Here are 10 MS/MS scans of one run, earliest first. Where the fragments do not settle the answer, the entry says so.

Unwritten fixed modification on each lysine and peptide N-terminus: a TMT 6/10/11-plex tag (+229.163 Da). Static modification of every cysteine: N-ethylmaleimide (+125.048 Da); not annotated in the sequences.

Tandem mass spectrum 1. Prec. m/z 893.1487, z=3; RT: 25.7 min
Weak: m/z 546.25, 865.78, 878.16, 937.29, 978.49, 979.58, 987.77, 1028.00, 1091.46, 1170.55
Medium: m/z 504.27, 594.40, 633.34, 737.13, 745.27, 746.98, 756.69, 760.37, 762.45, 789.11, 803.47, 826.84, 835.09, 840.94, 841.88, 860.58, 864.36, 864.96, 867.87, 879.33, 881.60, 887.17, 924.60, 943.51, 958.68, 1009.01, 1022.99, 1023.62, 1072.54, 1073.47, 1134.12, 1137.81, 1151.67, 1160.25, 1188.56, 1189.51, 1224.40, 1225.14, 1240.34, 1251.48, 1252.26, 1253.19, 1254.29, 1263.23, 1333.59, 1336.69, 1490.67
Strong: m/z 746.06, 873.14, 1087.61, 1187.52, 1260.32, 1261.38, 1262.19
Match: LWREEEDGQWKEEQK - firm, 99%
Calculated monoisotopic mass: 2676.4116 Da | Error: +4.7 ppm | Bonds covered: 7 of 14
What each peak is:
y2+ 504.27
y3+ 633.34
y4+ 762.45
y8+ 1490.67
y8++ 746.06
y9++ 803.47
y10++ 867.87
b5+ 943.51
b6+ 1072.54
b7+ 1187.52
b7++ 594.40
b11++ 958.68
b12++ 1022.99
b13++ 1087.61
b14++ 1151.67
b7+ iso1 1188.56

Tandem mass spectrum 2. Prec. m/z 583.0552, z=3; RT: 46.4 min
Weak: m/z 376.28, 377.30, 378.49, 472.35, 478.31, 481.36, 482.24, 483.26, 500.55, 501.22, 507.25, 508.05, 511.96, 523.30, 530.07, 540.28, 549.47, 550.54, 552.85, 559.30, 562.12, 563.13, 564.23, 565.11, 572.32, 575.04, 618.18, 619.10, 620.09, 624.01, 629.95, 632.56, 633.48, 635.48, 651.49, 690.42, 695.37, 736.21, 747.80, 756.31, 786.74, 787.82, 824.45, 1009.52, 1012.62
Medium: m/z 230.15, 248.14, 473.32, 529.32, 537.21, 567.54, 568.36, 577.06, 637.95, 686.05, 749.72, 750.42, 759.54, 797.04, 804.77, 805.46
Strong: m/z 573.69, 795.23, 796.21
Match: FTVLGGKLPK - firm, 99%
Calculated monoisotopic mass: 1746.1376 Da | Error: +3.5 ppm | Bonds covered: 6 of 9
What each peak is:
y1+ 376.28
y2+ 473.32
y6++ 529.32
y8++ 635.48
y9++ 686.05
b1+ 377.30
b4+ 690.42
b6+ 804.77
b8++ 637.95
y3-H2O+ 568.36

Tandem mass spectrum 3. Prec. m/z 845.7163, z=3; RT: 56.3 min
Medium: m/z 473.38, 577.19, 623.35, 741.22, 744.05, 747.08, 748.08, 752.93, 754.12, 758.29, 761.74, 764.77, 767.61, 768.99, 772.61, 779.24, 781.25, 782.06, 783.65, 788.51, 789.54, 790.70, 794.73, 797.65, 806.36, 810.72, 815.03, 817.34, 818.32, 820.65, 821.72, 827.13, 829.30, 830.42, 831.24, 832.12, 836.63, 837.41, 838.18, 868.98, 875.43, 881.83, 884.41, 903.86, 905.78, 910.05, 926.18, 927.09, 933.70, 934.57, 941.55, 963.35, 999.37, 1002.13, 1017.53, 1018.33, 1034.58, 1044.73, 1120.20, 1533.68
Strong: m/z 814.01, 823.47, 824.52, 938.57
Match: EEKDPGMGAMGGMGGGM[+15.9949]GGGMF - fair, 80% / EEKDPGMGAMGGMGGGMGGGM[+15.9949]F - speculative, 5%
What each peak is (top candidate):
b7++ 623.35
b10++ 752.93
b11++ 781.25
b13++ 875.43
b14++ 903.86
b17++ 1034.58
b20++ 1120.20
b11-H2O++ 772.61

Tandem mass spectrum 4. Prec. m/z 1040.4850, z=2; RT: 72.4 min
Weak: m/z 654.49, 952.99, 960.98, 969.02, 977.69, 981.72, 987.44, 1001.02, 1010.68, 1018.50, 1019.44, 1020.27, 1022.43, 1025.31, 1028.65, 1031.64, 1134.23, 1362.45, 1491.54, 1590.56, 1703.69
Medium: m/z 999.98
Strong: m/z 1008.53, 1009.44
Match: M[+15.9949]IVECVMNNATCTR - good, 90%
Calculated monoisotopic mass: 2078.9460 Da | Error: +4.5 ppm | Bonds covered: 0 of 13
What each peak is:
y8-NH3+ 1018.50
y8-NH3+ iso1 1019.44

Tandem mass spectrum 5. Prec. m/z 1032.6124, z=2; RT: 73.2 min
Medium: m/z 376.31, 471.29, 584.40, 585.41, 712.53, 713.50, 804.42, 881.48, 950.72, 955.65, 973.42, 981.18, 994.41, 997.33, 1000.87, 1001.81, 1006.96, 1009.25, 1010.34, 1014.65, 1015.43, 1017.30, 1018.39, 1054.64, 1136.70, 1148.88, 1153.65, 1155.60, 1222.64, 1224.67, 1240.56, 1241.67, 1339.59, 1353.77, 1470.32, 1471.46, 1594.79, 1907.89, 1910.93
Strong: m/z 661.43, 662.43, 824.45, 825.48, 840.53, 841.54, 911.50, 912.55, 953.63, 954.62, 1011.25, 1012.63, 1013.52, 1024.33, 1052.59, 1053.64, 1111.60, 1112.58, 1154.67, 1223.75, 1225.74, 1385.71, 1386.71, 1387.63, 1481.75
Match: QLLQQLVTSYPSTK - firm, 99%
Calculated monoisotopic mass: 2063.2032 Da | Error: +3.4 ppm | Bonds covered: 10 of 13
What each peak is:
y1+ 376.31
y4+ 661.43
y5+ 824.45
y6+ 911.50
y7+ 1012.63
y8+ 1111.60
y9+ 1224.67
b2+ 471.29
b3+ 584.40
b4+ 712.53
b5+ 840.53
b6+ 953.63
b7+ 1052.59
b8+ 1153.65
b8-NH3+ 1136.70
b9-H2O+ 1222.64
b9-NH3+ 1223.75
b10-H2O+ 1385.71
y7+ iso1 1013.52

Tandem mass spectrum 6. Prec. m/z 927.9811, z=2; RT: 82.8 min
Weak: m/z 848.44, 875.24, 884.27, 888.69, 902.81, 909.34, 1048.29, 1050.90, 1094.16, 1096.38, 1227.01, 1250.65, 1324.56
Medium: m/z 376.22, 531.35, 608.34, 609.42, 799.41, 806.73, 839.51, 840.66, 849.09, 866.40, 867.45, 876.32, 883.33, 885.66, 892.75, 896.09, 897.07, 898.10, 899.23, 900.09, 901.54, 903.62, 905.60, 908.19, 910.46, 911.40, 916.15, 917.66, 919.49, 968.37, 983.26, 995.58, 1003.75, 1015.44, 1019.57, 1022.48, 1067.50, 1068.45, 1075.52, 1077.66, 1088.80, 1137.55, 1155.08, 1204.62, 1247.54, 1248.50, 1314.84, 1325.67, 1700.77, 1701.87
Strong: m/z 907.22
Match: WDAWSSLGDMTK - good, 90%
Calculated monoisotopic mass: 1853.9388 Da | Error: +4.8 ppm | Bonds covered: 5 of 11
What each peak is:
y1+ 376.22
y3+ 608.34
y8+ 1067.50
y10+ 1324.56
b2+ 531.35
b7+ 1075.52
b9+ 1247.54

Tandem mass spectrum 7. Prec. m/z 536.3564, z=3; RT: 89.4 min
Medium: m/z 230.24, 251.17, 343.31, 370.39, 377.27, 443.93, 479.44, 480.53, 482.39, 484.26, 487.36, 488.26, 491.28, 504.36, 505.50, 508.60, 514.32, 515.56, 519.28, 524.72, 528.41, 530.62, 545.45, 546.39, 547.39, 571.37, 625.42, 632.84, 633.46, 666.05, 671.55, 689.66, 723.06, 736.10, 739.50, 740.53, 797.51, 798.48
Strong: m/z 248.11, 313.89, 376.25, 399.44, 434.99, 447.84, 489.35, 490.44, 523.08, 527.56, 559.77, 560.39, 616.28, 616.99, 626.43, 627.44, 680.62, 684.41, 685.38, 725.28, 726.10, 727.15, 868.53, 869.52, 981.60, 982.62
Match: LPMILALHLK - firm, 99%
Calculated monoisotopic mass: 1606.0410 Da | Error: +4.0 ppm | Bonds covered: 8 of 9
What each peak is:
y1+ 376.25
y2+ 489.35
y3+ 626.43
y3++ 313.89
y4+ 739.50
y4++ 370.39
y9++ 632.84
b1+ 343.31
b3+ 571.37
b4+ 684.41
b5+ 797.51
b5++ 399.44
b6+ 868.53
b6++ 434.99
b7+ 981.60
b8++ 559.77
b9++ 616.28
b7-H2O++ 482.39
precursor-H2O+++ 530.62
y1+ iso1 377.27
y3+ iso1 627.44

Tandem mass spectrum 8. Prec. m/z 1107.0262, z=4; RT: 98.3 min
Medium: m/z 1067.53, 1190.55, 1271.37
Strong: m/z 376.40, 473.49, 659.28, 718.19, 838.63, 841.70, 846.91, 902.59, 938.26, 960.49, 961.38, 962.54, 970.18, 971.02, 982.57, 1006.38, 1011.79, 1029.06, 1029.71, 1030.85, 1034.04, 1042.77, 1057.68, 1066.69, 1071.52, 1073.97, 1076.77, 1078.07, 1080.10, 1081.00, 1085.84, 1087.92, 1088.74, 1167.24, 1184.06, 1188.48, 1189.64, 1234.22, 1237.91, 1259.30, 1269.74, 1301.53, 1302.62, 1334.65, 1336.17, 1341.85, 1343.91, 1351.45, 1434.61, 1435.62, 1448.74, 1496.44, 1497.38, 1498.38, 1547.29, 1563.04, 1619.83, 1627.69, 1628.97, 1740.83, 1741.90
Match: VGSQGSDLDSSATPINTVDVNNESSSEGFICPQCMK - good, 90%
Calculated monoisotopic mass: 4424.0500 Da | Error: +5.8 ppm | Bonds covered: 9 of 35
What each peak is:
y1+ 376.40
y5+ 960.49
y6+ 1188.48
y7+ 1301.53
y8+ 1448.74
y18++ 1234.22
y23++ 1496.44
b3+ 473.49
b9+ 1088.74
b13+ 1434.61
b29++ 1563.04
b9-NH3+ 1071.52
b16-H2O+ 1740.83
b20-H2O++ 1078.07
b25-H2O++ 1343.91
y5+ iso1 961.38
y6+ iso1 1189.64
y7+ iso1 1302.62

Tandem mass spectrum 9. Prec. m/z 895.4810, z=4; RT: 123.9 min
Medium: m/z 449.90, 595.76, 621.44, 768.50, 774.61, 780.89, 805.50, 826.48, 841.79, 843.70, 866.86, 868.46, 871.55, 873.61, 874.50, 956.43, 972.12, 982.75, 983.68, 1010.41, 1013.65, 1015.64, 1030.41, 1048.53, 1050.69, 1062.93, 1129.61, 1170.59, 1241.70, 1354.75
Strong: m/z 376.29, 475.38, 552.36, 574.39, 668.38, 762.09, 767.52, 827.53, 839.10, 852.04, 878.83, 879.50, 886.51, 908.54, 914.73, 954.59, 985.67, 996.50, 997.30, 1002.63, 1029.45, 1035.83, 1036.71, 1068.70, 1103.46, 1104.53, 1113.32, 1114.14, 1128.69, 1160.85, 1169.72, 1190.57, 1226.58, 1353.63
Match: DAFLEQAVSYQQFADNPAIIDDPNLVVK - firm, 99%
Calculated monoisotopic mass: 3577.8710 Da | Error: +6.7 ppm | Bonds covered: 16 of 27
What each peak is:
y1+ 376.29
y2+ 475.38
y3+ 574.39
y6++ 449.90
y7+ 1013.65
y8+ 1128.69
y9+ 1241.70
y9++ 621.44
y12++ 762.09
y16++ 985.67
b5+ 805.50
b8+ 1103.46
b9+ 1190.57
b10+ 1353.63
b14++ 914.73
b15++ 972.12
b16++ 1029.45
b18++ 1113.32
b19++ 1169.72
b20++ 1226.58
y7-NH3+ 996.50
b17-H2O++ 1068.70
b8+ iso1 1104.53
y8+ iso1 1129.61

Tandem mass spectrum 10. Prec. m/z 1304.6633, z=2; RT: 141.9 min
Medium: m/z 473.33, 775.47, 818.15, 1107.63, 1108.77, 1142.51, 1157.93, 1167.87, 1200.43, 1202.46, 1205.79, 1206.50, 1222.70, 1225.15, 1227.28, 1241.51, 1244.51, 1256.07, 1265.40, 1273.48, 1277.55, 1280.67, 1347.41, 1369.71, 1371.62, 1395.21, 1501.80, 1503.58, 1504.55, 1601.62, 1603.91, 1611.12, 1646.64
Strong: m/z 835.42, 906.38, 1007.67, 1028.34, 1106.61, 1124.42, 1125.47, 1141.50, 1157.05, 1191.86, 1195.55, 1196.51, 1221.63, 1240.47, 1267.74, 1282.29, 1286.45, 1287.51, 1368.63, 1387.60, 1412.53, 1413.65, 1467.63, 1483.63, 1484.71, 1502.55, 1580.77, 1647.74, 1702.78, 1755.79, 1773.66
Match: GADCCVLVFDVTAPNTFK - firm, 99%
Calculated monoisotopic mass: 2607.3119 Da | Error: +0.1 ppm | Bonds covered: 8 of 17
What each peak is:
y5+ 835.42
y6+ 906.38
y8+ 1106.61
y9+ 1221.63
y10+ 1368.63
y11+ 1467.63
y12+ 1580.77
b6+ 1028.34
b7+ 1141.50
b8+ 1240.47
b9+ 1387.60
b10+ 1502.55
b11+ 1601.62
b12+ 1702.78
b13+ 1773.66
b13-H2O+ 1755.79
y8+ iso1 1107.63
b7+ iso1 1142.51
y9+ iso1 1222.70
b8+ iso1 1241.51
y10+ iso1 1369.71
b10+ iso1 1503.58

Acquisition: Sampled organism(s): Mus musculus. Enzyme used for proteolysis: trypsin. MS/MS on LTQ Orbitrap Velos, fragmentation by CID. Fragment m/z values are accurate only to about 0.5.